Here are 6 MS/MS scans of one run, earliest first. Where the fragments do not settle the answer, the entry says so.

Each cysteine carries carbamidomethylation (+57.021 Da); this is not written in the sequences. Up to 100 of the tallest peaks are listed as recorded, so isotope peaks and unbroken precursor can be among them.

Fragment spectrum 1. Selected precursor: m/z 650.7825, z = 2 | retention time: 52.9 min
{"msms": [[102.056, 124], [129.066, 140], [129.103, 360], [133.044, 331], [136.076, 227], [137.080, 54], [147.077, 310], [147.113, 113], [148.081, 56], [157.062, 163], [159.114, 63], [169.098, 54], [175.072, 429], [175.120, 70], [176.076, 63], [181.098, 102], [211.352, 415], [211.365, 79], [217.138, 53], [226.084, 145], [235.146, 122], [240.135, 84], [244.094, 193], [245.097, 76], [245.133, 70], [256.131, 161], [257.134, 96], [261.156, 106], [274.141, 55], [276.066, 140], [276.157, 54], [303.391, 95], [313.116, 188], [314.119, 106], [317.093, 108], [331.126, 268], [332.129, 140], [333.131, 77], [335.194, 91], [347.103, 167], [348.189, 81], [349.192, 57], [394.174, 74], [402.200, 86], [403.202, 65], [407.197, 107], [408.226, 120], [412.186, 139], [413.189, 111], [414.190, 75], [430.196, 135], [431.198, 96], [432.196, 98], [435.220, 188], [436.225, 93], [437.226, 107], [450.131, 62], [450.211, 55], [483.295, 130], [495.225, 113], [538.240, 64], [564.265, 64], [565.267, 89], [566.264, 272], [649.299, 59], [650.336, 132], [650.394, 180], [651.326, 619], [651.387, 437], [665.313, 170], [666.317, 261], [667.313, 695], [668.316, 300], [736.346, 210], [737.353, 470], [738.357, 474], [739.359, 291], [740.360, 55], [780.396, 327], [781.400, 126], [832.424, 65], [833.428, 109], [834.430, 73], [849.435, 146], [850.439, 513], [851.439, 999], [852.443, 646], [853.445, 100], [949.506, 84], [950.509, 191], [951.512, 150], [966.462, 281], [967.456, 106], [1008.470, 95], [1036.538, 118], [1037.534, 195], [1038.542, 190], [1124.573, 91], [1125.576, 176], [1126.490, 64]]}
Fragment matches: 147.113 is y1 +K, 335.194 is y3 +ST, 495.225 is y4 +C, 566.264 is y5 +A, 667.313 is y6 +T, 780.396 is y7 +L, 851.439 is y8 +A, 966.462 is y9 +D, 1126.490 is y10 +C, 175.072 is b2 +SS, 450.131 is b4 +CD, 129.103 is y1-18, 833.428 is y8-18, 157.062 is b2-18, 317.093 is b3-18, 147.077 is a2, 347.103 is int CDA, 133.044 is immonium C(cam), 148.081 is a2+i, 176.076 is b2+i, 668.316 is y6+i, 781.400 is y7+i, 834.430 is y8-18+i, 852.443 is y8+i, 853.445 is y8+2i
Leading candidate: SSCDALTACSTK
Posterior probability: 99%
Close rivals: none
Monoisotopic mass: 1299.5435 Da
Mass error: +5.3 ppm
Explained intensity: 36%
Bond coverage: 9 of 11

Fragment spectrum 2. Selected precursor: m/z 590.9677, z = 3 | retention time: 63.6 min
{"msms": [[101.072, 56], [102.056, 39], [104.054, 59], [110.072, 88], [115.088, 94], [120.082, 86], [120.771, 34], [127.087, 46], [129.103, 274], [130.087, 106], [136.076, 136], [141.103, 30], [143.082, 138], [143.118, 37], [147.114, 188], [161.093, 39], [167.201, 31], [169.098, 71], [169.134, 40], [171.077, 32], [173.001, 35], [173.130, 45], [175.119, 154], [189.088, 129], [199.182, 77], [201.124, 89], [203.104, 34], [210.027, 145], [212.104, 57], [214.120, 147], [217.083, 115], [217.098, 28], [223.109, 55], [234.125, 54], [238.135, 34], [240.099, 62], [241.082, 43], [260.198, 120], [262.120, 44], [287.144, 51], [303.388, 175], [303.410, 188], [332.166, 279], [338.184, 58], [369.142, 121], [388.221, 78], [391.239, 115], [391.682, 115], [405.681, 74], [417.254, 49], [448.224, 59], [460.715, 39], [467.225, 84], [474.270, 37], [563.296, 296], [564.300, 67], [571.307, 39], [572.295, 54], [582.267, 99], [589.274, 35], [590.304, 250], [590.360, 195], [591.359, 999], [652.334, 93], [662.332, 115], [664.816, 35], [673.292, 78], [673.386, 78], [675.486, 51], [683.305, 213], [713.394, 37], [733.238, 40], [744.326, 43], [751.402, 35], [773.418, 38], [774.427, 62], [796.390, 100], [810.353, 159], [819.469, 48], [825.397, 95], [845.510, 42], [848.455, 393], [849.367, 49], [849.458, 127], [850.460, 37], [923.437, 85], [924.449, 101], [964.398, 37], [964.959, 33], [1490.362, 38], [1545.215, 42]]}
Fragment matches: 147.114 is y1 +K, 388.221 is y4 +GPS, 652.334 is y6 +TY, 751.402 is y7 +V, 848.455 is y8 +P, 673.292 is b6, 810.353 is b7 +H, 405.681 is b7(2+), 923.437 is b8 +L, 129.103 is y1-18, 130.087 is y1-17, 101.072 is immonium Q, 110.072 is immonium H, 136.076 is immonium Y, 849.458 is y8+i, 850.460 is y8+2i
Leading candidate: TGDRDQHLPVTYGPSK
Posterior probability: 90%
Close rivals: none
Monoisotopic mass: 1769.8697 Da
Mass error: +6.5 ppm
Explained intensity: 22%
Bond coverage: 7 of 15
Probable co-eluting peptide: QEQLTDEYR (2+, m/z 591.28): 175.119 is y1, 338.184 is y2, 467.225 is y3, 683.305 is y5, 796.390 is y6, 924.449 is y7

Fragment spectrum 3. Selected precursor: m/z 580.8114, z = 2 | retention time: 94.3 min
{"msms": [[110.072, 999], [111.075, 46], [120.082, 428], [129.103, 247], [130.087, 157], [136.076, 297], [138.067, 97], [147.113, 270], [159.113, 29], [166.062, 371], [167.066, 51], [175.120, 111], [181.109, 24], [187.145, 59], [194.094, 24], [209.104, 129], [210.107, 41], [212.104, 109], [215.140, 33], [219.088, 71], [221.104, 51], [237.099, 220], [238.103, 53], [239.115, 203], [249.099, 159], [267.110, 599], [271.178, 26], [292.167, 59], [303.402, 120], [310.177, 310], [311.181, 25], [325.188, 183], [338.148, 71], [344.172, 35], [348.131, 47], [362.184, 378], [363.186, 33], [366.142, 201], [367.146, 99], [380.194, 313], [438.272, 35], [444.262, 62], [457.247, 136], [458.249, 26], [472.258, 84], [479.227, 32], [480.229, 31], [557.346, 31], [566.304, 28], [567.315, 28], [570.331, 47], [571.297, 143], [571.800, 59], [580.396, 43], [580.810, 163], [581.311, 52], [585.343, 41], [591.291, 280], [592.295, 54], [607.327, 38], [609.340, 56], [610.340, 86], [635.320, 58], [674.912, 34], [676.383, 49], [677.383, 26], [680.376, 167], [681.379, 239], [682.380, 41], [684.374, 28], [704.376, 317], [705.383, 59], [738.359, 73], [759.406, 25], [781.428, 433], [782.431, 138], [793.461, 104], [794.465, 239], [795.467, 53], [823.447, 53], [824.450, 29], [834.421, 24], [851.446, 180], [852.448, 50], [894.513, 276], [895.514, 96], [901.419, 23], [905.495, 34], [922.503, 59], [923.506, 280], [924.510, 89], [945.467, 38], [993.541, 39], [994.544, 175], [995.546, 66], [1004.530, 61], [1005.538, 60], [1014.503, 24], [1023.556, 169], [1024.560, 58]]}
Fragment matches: 147.113 is y1 +K, 310.177 is y2 +Y, 457.247 is y3 +F, 1023.556 is y9, 704.376 is b7, 851.446 is b8 +F, 1014.503 is b9 +Y, 129.103 is y1-18, 130.087 is y1-17, 292.167 is y2-18, 676.383 is a7, 823.447 is a8, 580.810 is precursor(2+), 567.315 is int PDLALG, 110.072 is immonium H, 120.082 is immonium F, 136.076 is immonium Y, 111.075 is immonium H+i, 311.181 is y2+i, 458.249 is y3+i, 581.311 is precursor(2+)+i, 677.383 is a7+i, 705.383 is b7+i, 824.450 is a8+i, 852.448 is b8+i, 1024.560 is y9+i
Leading candidate: HPDLALGFYK
Posterior probability: 60%
Close rivals: HPDLAGLFYK (prob. 30%)

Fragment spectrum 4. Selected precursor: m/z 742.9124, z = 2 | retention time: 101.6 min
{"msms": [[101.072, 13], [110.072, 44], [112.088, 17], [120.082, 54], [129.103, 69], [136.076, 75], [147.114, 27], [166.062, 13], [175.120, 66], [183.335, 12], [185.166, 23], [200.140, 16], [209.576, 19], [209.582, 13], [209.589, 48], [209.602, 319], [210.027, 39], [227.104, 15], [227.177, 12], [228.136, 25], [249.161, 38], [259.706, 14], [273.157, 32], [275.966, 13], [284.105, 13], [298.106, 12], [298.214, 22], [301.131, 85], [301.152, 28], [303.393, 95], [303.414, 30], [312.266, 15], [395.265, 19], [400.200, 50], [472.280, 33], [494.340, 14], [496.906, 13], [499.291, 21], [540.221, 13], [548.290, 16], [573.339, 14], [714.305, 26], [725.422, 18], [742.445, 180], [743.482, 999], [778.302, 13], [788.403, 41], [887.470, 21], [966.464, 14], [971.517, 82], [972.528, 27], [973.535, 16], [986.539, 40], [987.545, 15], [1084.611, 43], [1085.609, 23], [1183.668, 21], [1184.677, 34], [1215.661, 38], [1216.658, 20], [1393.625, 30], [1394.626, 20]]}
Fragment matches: 147.114 is y1 +K, 472.280 is y4 +PEV, 788.403 is y8, 887.470 is y9 +V, 986.539 is y10 +V, 1184.677 is y12 +VV, 301.152 is b4, 499.291 is b6 +VV, 129.103 is y1-18, 273.157 is a4, 987.545 is y10+i
Leading candidate: SGGVVVVVGMGAPEVK
Posterior probability: 90%
Close rivals: none
Monoisotopic mass: 1483.8069 Da
Mass error: +2.3 ppm
Explained intensity: 11%
Bond coverage: 6 of 15

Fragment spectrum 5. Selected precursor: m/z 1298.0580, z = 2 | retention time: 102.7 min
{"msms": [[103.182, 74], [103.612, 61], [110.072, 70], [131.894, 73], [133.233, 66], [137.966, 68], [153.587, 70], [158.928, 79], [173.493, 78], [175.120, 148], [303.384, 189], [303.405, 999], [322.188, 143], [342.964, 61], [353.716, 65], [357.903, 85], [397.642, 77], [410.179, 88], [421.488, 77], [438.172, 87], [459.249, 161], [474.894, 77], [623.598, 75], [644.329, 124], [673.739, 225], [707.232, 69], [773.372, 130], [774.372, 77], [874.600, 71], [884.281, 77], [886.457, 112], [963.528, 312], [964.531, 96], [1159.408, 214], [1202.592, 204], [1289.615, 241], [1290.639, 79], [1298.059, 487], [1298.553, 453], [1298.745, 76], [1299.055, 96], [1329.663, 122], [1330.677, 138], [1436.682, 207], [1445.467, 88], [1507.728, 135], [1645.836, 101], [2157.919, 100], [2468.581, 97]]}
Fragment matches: 175.120 is y1 +R, 322.188 is y2 +F, 459.249 is y3 +H, 644.329 is y5 +GQ, 773.372 is y6 +E, 886.457 is y7 +L, 1202.592 is y11, 1289.615 is y12 +S, 1436.682 is y13 +F, 1507.728 is y14 +A, 2157.919 is y19, 438.172 is b4, 1159.408 is b10, 884.281 is b8-18, 410.179 is a4, 1298.059 is precursor(2+), 110.072 is immonium H, 774.372 is y6+i, 1298.553 is precursor(2+)+i, 1299.055 is precursor(2+)+2i
Leading candidate: DQGHCGSCWAFSSTGALEGQHFR
Posterior probability: 99%
Close rivals: none
Monoisotopic mass: 2594.0815 Da
Mass error: +7.7 ppm
Explained intensity: 47%
Bond coverage: 11 of 22

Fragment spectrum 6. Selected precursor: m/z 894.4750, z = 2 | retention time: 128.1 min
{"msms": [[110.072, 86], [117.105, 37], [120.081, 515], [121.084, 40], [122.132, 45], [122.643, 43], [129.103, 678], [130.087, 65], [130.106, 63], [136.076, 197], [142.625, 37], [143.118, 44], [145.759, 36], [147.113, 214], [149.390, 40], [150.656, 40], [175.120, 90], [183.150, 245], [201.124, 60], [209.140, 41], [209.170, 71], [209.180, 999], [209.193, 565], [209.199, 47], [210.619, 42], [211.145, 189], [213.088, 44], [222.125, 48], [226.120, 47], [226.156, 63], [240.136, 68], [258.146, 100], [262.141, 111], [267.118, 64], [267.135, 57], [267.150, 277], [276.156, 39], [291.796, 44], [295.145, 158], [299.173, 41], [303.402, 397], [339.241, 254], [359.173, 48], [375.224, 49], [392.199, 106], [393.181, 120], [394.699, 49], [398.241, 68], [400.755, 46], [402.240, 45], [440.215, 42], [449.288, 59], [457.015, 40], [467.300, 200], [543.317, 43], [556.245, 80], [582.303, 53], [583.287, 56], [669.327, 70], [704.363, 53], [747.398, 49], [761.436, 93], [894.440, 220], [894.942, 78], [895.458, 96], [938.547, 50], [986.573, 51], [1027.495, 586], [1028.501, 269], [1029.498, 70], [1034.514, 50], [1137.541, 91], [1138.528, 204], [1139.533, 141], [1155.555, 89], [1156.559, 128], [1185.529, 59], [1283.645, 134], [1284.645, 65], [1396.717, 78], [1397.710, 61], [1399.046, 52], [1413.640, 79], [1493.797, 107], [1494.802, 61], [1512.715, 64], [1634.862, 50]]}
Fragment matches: 147.113 is y1 +K, 262.141 is y2 +D, 393.181 is y3 +M, 556.245 is y4 +Y, 669.327 is y5 +L, 1027.495 is y8 +PFN, 1155.555 is y9 +Q, 1283.645 is y10 +K, 1493.797 is y12 +PL, 747.398 is y12(2+), 295.145 is b2 +FF, 392.199 is b3 +P, 761.436 is b6 +LKQ, 129.103 is y1-18, 130.087 is y1-17, 1137.541 is y9-18, 1138.528 is y9-17, 267.150 is a2, 339.241 is int PLK, 359.173 is int PFN, 467.300 is int PLKQ, 120.081 is immonium F, 136.076 is immonium Y, 121.084 is immonium F+i, 130.106 is y1-18+i, 1028.501 is y8+i, 1029.498 is y8+2i, 1139.533 is y9-17+i, 1284.645 is y10+i, 1494.802 is y12+i
Leading candidate: FFPLKQPFNLYMDK
Posterior probability: 90%
Close rivals: none
Monoisotopic mass: 1786.9116 Da
Mass error: +13.3 ppm
Explained intensity: 48%
Bond coverage: 10 of 13

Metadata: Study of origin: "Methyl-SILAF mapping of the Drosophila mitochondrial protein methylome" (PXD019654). Biological source: Drosophila melanogaster. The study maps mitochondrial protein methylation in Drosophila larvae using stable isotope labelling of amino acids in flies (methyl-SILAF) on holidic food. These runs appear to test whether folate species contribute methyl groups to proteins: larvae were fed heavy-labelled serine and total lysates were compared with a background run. The enzyme used for digestion was trypsin. Acquired with HCD fragmentation.